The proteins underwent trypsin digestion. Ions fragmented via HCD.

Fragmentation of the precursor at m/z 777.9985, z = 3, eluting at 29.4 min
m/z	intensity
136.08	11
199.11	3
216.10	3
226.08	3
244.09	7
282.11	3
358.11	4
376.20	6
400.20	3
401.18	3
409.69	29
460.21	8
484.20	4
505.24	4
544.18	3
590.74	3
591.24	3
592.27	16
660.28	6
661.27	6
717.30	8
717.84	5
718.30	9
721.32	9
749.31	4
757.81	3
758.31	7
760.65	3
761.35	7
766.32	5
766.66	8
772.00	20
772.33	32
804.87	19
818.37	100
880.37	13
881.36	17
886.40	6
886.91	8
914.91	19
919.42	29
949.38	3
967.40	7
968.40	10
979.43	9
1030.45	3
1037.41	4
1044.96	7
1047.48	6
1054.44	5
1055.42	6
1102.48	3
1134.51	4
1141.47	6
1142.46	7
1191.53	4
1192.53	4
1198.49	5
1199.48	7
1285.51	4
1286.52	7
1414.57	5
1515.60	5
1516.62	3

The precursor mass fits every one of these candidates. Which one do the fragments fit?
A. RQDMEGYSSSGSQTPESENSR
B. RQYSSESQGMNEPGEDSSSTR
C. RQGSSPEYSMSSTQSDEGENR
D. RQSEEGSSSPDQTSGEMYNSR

A; RQDMEGYSSSGSQTPESENSR. Matched b and y fragment ions: 22 for A, 0 for B, 0 for C and 1 for D.

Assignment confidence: firm, 99%
Peak identities: 136.08 = Imm-Y | 199.11 = TP internal | 216.10 = SQ internal | 244.09 = QD internal | 376.20 = y3 | 400.20 = b3 | 409.69 = y7(2+) | 460.21 = y8(2+) | 484.20 = b8(2+) | 505.24 = y4 | 590.74 = b11-H2O(2+) | 591.24 = b11-NH3(2+) | 592.27 = y5 | 660.28 = b5 | 717.30 = b6 | 721.32 = y6 | 749.31 = b14-NH3(2+) | 757.81 = b14(2+) | 772.00 = prec-H2O(3+) | 772.33 = prec-NH3(3+) | 818.37 = y7 | 880.37 = b7 | 919.42 = y8 | 949.38 = b8-H2O | 967.40 = b8 | 1030.45 = y9-NH3 | 1037.41 = b9-NH3 | 1047.48 = y9 | 1054.44 = b9 | 1134.51 = y10 | 1141.47 = b10 | 1142.46 = b10 isotope | 1191.53 = y11 | 1192.53 = y11 isotope | 1198.49 = b11 | 1285.51 = b12